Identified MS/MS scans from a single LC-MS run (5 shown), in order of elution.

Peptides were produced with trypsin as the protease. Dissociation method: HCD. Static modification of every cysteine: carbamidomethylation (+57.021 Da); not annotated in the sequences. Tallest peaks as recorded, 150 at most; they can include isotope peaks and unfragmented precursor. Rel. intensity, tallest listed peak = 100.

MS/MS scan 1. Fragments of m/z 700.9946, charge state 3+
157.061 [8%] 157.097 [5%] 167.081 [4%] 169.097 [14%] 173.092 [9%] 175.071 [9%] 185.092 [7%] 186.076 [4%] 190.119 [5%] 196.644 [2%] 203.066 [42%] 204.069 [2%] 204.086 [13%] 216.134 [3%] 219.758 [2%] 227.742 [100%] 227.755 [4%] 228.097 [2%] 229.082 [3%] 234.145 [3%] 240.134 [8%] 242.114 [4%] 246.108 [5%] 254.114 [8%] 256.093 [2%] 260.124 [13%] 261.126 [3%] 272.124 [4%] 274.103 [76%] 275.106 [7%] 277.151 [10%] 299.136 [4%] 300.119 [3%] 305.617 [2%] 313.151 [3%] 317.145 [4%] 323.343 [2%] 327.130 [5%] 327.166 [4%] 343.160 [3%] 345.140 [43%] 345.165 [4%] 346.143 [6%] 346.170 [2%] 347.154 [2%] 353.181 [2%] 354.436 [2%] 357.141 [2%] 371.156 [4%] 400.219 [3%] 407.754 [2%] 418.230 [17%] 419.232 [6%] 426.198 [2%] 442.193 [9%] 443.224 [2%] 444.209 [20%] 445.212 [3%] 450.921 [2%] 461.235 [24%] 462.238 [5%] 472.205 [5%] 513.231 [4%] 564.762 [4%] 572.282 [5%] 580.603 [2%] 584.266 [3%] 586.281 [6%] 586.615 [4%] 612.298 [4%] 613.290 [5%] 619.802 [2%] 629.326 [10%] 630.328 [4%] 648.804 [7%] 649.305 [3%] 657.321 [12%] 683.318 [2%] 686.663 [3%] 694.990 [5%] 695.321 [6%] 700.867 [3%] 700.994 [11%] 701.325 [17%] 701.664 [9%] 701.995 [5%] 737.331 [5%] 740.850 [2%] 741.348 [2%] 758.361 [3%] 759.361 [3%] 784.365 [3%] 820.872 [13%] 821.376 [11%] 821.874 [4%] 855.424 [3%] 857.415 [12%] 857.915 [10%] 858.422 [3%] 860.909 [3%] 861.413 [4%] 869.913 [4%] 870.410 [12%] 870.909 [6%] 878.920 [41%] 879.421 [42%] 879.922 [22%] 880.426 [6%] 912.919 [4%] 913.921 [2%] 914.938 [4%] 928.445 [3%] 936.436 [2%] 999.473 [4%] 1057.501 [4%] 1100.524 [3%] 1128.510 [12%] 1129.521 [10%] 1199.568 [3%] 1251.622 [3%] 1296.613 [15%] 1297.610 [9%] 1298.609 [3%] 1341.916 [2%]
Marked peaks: 173.09 (b3++), 216.13 (b2), 234.15 (y2), 327.17 (b3-H2O), 426.20 (b9-H2O++), 442.19 (b4-H2O), 613.29 (b13++), 694.99 (precursor-H2O+++), 695.32 (precursor-H2O+++ M+1), 700.99 (precursor+++), 701.33 (precursor+++ M+1), 701.66 (precursor+++ M+2), 702.00 (precursor+++ M+3), 740.85 (b16++), 741.35 (b16++ M+1), 784.37 (b17++), 1100.52 (y12-NH3)
Hits: {"KSEDPSAGPDAGLPTGSQGDSK": "90%"}
Chemical formula: C85H137N25O37 | Calculated monoisotopic mass: 2099.9607 Da | Mass error: +0.6 ppm | Precursor neutral mass: 2099.962 Da | Order not fixed by the main ion series: K1-S2, D4-L13, P14-G16, Q18-D20, S21-K22

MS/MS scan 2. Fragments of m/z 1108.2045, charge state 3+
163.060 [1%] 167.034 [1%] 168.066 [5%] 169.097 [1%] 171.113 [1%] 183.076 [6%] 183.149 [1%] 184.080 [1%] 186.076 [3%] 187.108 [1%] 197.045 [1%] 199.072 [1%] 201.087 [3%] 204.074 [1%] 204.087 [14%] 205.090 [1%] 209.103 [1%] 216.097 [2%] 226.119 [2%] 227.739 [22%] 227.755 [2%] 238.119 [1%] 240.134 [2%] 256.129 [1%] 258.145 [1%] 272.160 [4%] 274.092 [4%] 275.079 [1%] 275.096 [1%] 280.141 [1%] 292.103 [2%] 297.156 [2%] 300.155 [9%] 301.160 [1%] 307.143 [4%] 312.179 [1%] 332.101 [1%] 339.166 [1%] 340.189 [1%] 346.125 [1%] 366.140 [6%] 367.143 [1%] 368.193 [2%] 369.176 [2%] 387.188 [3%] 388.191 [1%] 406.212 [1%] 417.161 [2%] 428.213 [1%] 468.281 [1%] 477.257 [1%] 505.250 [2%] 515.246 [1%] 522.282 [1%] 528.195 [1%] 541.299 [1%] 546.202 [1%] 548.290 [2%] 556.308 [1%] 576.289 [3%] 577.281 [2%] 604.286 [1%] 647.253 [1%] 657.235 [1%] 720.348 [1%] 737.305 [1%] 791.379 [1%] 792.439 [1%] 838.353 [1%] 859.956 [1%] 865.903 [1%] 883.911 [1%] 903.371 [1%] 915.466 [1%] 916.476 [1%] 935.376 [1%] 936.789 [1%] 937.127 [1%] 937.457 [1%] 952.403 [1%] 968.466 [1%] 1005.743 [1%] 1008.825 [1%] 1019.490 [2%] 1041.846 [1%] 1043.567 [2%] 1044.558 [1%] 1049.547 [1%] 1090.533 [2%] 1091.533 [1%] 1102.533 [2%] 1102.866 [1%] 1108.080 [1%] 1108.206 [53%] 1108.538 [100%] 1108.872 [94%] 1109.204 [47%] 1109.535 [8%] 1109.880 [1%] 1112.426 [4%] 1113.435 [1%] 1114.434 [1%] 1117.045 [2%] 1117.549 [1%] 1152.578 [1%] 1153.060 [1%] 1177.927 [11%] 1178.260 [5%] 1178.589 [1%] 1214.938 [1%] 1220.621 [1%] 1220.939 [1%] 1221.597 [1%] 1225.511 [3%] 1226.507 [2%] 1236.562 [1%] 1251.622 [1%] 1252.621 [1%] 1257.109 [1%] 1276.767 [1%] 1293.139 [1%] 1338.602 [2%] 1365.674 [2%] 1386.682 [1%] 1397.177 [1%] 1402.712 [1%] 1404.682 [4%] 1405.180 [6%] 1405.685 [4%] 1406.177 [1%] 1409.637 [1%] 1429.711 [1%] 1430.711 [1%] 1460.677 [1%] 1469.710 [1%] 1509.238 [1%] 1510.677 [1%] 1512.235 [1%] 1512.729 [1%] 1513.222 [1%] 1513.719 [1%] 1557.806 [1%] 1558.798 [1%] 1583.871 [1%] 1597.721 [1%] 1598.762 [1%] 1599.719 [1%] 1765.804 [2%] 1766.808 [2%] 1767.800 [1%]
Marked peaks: 183.08 (b2-H2O), 184.08 (b2-H2O M+1), 201.09 (b2), 238.12 (int. PAS-H2O), 240.13 (int. AVS-H2O), 256.13 (int. PAS), 258.15 (int. AVS), 272.16 (a3), 280.14 (int. AAH), 297.16 (int. PQA), 300.16 (b3), 301.16 (b3 M+1), 307.14 (y2), 332.10 (int. CGN), 340.19 (int. PLE), 368.19 (int. PQAA), 369.18 (b4-H2O), 387.19 (b4), 388.19 (b4 M+1), 406.21 (y3), 428.21 (int. PASTA), 468.28 (int. PLEK), 505.25 (int. PQAAH), 515.25 (b5), 541.30 (int. PASTAI), 576.29 (int. PQAAHA), 577.28 (y5), 737.31 (y6), 838.35 (y7), 935.38 (y8-NH3), 952.40 (y8), 1019.49 (b10), 1049.55 (b21++), 1090.53 (b11), 1091.53 (b11 M+1), 1102.53 (precursor-NH3+++), 1102.87 (precursor-NH3+++ M+1), 1108.21 (precursor+++), 1108.54 (precursor+++ M+1), 1108.87 (precursor+++ M+2), 1109.20 (precursor+++ M+3), 1112.43 (y9), 1113.44 (y9 M+1), 1114.43 (y9 M+2), 1117.05 (y20++), 1117.55 (y20++ M+1), 1225.51 (y10), 1226.51 (y10 M+1), 1338.60 (y11), 1404.68 (y26++), 1405.18 (y26++ M+1), 1405.69 (y26++ M+2), 1406.18 (y26++ M+3), 1409.64 (y12), 1429.71 (b14), 1430.71 (b14 M+1), 1510.68 (y13), 1512.24 (y28++), 1512.73 (y28++ M+1), 1513.22 (y28++ M+2), 1513.72 (y28++ M+3), 1557.81 (b15), 1558.80 (b15 M+1), 1597.72 (y14), 1765.80 (y16), 1766.81 (y16 M+1), 1767.80 (y16 M+2)
Hits: {"(+42.01)-SAVSQPQAAHAPLEKPASTAILCNTCGNVCK": "99%"}
Chemical formula: C138H228N42O47S3 | Calculated monoisotopic mass: 3321.5904 Da | Mass error: +0.4 ppm | Precursor neutral mass: 3321.592 Da | Order not fixed by the main ion series: S1-A2, P6-H10, P12-E14, P16-A17, G27-N28, C30-K31

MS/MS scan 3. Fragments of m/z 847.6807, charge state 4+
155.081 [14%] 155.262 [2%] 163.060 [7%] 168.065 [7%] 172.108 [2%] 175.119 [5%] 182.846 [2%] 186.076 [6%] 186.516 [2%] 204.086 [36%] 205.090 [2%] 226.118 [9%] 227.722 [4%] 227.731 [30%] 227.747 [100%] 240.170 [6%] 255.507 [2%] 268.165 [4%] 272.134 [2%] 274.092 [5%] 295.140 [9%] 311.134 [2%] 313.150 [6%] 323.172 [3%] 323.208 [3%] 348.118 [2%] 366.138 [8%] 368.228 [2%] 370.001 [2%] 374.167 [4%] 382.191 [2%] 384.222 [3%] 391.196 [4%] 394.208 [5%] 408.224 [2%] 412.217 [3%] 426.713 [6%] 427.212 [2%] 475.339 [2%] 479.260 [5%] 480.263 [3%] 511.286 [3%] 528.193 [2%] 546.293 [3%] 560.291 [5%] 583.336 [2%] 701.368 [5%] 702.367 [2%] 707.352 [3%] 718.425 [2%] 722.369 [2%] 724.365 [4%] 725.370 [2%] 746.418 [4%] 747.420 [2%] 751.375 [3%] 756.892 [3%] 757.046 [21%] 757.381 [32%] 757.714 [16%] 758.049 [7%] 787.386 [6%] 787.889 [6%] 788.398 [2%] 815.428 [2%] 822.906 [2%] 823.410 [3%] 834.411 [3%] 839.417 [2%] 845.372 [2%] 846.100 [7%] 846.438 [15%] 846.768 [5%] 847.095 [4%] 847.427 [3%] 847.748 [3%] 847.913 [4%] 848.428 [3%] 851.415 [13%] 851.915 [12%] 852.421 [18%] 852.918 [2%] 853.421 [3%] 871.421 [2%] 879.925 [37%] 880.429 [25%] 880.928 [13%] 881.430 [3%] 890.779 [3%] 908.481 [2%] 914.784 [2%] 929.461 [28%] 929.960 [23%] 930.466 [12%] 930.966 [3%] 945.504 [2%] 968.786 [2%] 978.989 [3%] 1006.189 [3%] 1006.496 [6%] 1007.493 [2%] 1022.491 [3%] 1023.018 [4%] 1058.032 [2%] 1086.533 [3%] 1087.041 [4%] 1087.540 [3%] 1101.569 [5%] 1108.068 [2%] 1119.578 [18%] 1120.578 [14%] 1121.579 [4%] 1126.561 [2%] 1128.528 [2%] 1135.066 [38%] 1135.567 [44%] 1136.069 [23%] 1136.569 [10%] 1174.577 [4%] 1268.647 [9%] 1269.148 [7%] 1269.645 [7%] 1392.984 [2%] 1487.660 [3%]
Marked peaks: 175.12 (y1), 226.12 (int. GAP), 268.17 (int. PGI), 272.13 (y2-NH3), 313.15 (int. PGAS), 374.17 (b4), 408.22 (int. PPGVG), 412.22 (int. PGASV), 479.26 (int. PPGVGA), 480.26 (int. PPGVGA M+1), 511.29 (int. PGASVV), 701.37 (y7), 702.37 (y7 M+1), 724.37 (b8), 725.37 (b8 M+1), 757.05 (y25+++), 757.38 (y25+++ M+1), 757.71 (y25+++ M+2), 758.05 (y25+++ M+3), 787.39 (y16++), 787.89 (y16++ M+1), 822.91 (y17++), 823.41 (y17++ M+1), 834.41 (b10-H2O), 851.42 (y18++), 851.92 (y18++ M+1), 852.42 (b10), 853.42 (b10 M+1), 879.93 (y19++), 880.43 (y19++ M+1), 880.93 (y19++ M+2), 881.43 (y19++ M+3), 929.46 (y20++), 929.96 (y20++ M+1), 930.47 (y20++ M+2), 930.97 (y20++ M+3), 978.99 (y21++), 1006.50 (b12), 1007.49 (b12 M+1), 1058.03 (y23++), 1086.53 (y24++), 1087.04 (y24++ M+1), 1087.54 (y24++ M+2), 1101.57 (b13-H2O), 1119.58 (b13), 1120.58 (b13 M+1), 1121.58 (b13 M+2), 1126.56 (y25-NH3++), 1135.07 (y25++), 1135.57 (y25++ M+1), 1136.07 (y25++ M+2), 1136.57 (y25++ M+3), 1174.58 (y12), 1268.65 (y28++), 1269.15 (y28++ M+1), 1269.65 (y28++ M+2)
Hits: {"QSGTPPGVGAPGIPGASVVGGAGGREPSTTSGGGQLNR": "90%"}
Chemical formula: C140H231N47O51 | Calculated monoisotopic mass: 3386.6927 Da | Mass error: +0.3 ppm | Precursor neutral mass: 3386.694 Da | Order not fixed by the main ion series: Q1-T4, P5-V8, G9-A10, P11-G12, A16-S17, G23-E26, P27-S31, G32-N37

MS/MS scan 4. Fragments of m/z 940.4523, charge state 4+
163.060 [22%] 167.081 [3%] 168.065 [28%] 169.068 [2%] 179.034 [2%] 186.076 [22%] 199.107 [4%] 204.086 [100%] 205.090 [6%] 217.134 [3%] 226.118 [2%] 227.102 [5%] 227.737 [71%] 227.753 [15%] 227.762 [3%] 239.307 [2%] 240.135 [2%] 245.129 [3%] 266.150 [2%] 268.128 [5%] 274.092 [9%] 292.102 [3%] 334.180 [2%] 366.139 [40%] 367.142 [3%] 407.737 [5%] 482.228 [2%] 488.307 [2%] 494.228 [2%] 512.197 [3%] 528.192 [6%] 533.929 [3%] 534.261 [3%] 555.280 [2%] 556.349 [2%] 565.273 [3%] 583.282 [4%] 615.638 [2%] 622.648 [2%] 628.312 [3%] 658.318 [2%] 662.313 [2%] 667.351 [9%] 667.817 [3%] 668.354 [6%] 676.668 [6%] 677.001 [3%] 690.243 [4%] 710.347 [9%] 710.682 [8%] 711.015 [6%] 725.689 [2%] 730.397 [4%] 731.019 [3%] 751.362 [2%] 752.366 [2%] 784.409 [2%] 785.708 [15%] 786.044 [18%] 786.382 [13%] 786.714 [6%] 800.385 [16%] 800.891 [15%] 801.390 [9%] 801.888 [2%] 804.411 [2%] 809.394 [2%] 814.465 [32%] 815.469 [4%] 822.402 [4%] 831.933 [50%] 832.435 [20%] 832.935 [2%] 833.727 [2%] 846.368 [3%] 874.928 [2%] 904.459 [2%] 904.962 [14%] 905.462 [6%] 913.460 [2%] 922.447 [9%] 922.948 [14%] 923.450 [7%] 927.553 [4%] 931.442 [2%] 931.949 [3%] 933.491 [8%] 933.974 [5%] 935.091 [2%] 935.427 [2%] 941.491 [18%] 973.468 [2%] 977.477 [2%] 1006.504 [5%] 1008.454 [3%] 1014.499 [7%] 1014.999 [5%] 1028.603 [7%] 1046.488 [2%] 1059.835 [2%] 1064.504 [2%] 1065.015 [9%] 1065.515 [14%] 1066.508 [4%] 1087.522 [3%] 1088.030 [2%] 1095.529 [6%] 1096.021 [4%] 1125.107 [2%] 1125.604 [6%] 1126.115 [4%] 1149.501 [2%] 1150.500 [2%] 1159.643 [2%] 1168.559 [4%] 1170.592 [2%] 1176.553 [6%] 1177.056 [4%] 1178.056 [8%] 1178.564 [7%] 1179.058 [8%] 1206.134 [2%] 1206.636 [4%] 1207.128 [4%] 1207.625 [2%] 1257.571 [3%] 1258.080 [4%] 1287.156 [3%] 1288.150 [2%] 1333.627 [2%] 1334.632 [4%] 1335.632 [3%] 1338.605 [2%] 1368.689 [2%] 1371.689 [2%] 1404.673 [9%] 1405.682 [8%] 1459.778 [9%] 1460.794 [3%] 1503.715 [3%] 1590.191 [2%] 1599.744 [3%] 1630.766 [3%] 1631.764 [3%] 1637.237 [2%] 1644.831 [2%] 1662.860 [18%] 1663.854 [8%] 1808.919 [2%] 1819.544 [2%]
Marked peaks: 334.18 (y6++), 494.23 (b6-H2O), 533.93 (y16+++), 534.26 (y16+++ M+1), 565.27 (b7-H2O), 583.28 (b7), 662.31 (b8-H2O), 667.35 (y6), 667.82 (y13++), 668.35 (y6 M+1), 710.35 (y21+++), 710.68 (y21+++ M+1), 711.02 (y21+++ M+2), 785.71 (y23+++), 786.04 (y23+++ M+1), 786.38 (y23+++ M+2), 786.71 (y23+++ M+3), 800.39 (y16++), 800.89 (y16++ M+1), 801.39 (y16++ M+2), 801.89 (y16++ M+3), 804.41 (y7), 809.39 (y24+++), 922.45 (y18++), 922.95 (y18++ M+1), 923.45 (y18++ M+2), 977.48 (b11), 1046.49 (b12-H2O), 1064.50 (b12), 1065.02 (y21++), 1065.52 (y21++ M+1), 1149.50 (y11-NH3), 1150.50 (y11-NH3 M+1), 1178.06 (y23++), 1178.56 (y23++ M+1), 1179.06 (y23++ M+2), 1333.63 (b15), 1334.63 (y13), 1335.63 (y13 M+1), 1404.67 (b16), 1405.68 (b16 M+1), 1599.74 (y16), 1630.77 (b18), 1631.76 (b18 M+1)
Hits: {"AGQGTPAPPEASPTAAPEPSTPFPPAPASGMSHPPPSNR": "90%"}
Chemical formula: C164H248N46O54S | Calculated monoisotopic mass: 3757.7795 Da | Mass error: +0.2 ppm | Precursor neutral mass: 3757.780 Da | Order not fixed by the main ion series: A1-A7, P8-A11, P13-A15, P17-E18, P19-T21, P22-F23, P24-A26, P27-S32, P34-R39

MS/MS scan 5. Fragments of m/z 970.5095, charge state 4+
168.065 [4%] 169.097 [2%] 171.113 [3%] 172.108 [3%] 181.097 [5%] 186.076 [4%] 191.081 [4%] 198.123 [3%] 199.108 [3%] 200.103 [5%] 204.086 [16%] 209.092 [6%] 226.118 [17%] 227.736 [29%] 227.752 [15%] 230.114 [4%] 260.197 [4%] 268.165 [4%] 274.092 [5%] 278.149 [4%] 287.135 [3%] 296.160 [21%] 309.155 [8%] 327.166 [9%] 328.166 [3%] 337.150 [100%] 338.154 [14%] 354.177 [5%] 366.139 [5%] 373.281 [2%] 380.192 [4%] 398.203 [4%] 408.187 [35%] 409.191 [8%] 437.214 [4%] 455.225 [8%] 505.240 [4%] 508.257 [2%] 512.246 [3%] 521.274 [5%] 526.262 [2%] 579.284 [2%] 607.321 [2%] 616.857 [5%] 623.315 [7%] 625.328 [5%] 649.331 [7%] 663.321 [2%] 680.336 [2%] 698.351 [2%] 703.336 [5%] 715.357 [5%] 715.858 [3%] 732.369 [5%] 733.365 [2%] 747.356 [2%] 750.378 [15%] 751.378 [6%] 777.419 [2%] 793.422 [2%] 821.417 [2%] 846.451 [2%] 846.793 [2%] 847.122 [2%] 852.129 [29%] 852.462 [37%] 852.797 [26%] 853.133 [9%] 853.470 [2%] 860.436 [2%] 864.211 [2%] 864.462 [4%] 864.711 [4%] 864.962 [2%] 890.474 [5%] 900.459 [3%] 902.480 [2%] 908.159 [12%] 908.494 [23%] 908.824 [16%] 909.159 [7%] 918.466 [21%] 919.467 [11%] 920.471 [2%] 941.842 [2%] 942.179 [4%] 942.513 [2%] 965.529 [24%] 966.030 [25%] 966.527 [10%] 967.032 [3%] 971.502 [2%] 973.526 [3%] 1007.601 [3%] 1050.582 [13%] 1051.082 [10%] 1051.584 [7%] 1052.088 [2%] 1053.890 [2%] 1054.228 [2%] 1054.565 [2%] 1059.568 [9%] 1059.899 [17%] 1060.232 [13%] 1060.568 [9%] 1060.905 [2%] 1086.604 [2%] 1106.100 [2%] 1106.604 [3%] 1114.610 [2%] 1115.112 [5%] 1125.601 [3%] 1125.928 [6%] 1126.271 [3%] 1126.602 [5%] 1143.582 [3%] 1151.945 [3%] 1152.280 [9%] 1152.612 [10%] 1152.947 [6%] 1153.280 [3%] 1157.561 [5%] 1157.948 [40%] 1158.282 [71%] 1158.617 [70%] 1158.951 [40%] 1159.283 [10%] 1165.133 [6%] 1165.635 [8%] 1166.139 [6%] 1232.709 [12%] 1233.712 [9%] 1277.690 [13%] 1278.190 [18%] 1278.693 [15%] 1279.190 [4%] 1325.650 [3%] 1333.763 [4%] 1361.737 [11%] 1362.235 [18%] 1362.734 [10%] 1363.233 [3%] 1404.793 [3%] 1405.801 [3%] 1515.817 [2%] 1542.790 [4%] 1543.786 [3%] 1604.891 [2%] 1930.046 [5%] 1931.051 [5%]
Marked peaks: 169.10 (int. AP), 171.11 (int. GL), 172.11 (int. QA-CO), 181.10 (a2), 191.08 (b2-H2O), 198.12 (int. PQ-CO), 199.11 (int. PT), 200.10 (int. QA), 209.09 (b2), 226.12 (int. PQ), 230.11 (int. QT), 260.20 (y2), 268.17 (int. GLP), 278.15 (int. PPT-H2O), 287.14 (int. TQG), 296.16 (int. PPT), 309.16 (a3), 327.17 (int. TPQ), 328.17 (int. TPQ M+1), 337.15 (b3), 338.15 (b3 M+1), 354.18 (int. PQQ), 373.28 (y3), 380.19 (a4), 398.20 (int. QTPA), 408.19 (b4), 409.19 (b4 M+1), 455.23 (int. TPQQ), 505.24 (b5), 512.25 (int. PQTQG), 521.27 (int. PPTPQ), 526.26 (int. PTQAQ), 616.86 (y10++), 623.32 (int. PQQTPA), 625.33 (int. PQTQGL), 649.33 (int. PPTPQQ), 703.34 (b7), 747.36 (int. PQHQQQ), 852.13 (y23+++), 852.46 (y23+++ M+1), 852.80 (y23+++ M+2), 853.13 (y23+++ M+3), 908.16 (y25+++), 908.49 (y16-NH3++), 941.84 (y26+++), 942.18 (y26+++ M+1), 942.51 (y26+++ M+2), 965.53 (y17++), 966.03 (y17++ M+1), 966.53 (y17++ M+2), 967.03 (y17++ M+3), 1007.60 (y8), 1050.58 (y19++), 1051.08 (y19++ M+1), 1051.58 (y19++ M+2), 1052.09 (y19++ M+3), 1059.57 (y29+++), 1059.90 (y29+++ M+1), 1060.23 (y29+++ M+2), 1060.57 (y29+++ M+3), 1106.10 (y20-NH3++), 1106.60 (y20-NH3++ M+1), 1114.61 (y20++), 1115.11 (y20++ M+1), 1125.60 (y31+++), 1125.93 (y31+++ M+1), 1126.27 (y31+++ M+2), 1126.60 (y31+++ M+3), 1157.56 (b11), 1157.95 (y32+++), 1158.28 (y32+++ M+1), 1158.62 (y32+++ M+2), 1158.95 (y32+++ M+3), 1165.13 (y21++), 1165.64 (y21++ M+1), 1166.14 (y21++ M+2), 1232.71 (y10), 1233.71 (y10 M+1), 1277.69 (y23++), 1278.19 (y23++ M+1), 1278.69 (y23++ M+2), 1279.19 (y23++ M+3), 1325.65 (b13), 1333.76 (y11), 1361.74 (y25++), 1362.24 (y25++ M+1), 1362.73 (y25++ M+2), 1363.23 (y25++ M+3), 1404.79 (y12), 1405.80 (y12 M+1), 1515.82 (y13-NH3), 1930.05 (y17), 1931.05 (y17 M+1)
Hits: {"(-17.03)-QPQAPPTPQQTPAPQTQGLPTQAQATPQHQQQLLLK": "99%"}
Chemical formula: C170H272N50O54 | Calculated monoisotopic mass: 3878.0075 Da | Mass error: +0.4 ppm | Precursor neutral mass: 3878.009 Da | Order not fixed by the main ion series: Q1-P2, P6-T7, P8-Q10, P12-A13, P14-Q15, G18-L19, P20-Q24, P27-Q28, H29-L33, L35-K36